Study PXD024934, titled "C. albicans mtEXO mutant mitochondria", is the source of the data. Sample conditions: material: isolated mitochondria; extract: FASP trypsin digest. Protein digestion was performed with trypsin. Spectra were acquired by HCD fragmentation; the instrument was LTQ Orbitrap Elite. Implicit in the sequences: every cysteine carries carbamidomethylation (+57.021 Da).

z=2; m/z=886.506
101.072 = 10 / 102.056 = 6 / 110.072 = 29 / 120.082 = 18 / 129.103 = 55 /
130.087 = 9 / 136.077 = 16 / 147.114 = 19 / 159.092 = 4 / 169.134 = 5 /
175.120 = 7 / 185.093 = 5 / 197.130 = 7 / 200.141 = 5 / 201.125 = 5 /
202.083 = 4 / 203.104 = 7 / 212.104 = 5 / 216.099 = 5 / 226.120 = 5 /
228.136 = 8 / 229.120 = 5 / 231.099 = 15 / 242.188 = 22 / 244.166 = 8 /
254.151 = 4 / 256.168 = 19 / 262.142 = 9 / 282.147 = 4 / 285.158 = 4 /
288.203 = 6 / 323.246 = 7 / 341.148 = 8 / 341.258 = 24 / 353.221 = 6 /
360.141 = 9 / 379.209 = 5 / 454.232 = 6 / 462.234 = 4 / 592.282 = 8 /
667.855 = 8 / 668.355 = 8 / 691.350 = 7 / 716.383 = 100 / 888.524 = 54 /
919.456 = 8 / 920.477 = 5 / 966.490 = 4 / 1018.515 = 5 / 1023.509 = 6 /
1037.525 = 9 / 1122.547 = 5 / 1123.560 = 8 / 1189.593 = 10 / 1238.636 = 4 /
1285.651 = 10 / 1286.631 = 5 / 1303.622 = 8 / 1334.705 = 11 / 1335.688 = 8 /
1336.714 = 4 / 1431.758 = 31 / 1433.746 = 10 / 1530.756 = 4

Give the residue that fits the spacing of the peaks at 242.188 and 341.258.
That is a gap of 99.070, so it matches valine (V) (residue mass 99.068).

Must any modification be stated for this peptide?
Nope.

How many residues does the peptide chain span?
16 amino acid residues.

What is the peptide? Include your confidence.
LKVPPSIAQFSQTLDK [99%]

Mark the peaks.
mz,ion
101.072,Imm-Q
120.082,Imm-F
129.103,y1-H2O
130.087,y1-NH3
147.114,y1
242.188,b2
262.142,y2
282.147,internal PPS
323.246,b3-H2O
341.258,b3
667.855,y12²⁺
668.355,y12²⁺ isotope
716.383,y13²⁺
966.490,y8
1037.525,y9
1334.705,y12
1431.758,y13

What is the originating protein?
Large ribosomal subunit protein eL8B (RPL8B, Q5ANA1), residues 70 to 85; the same sequence is also encoded elsewhere (other genes: 1).

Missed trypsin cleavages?
1; cleavage was missed after K2.

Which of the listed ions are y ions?
y1, y2, y8, y9, y12 and y13.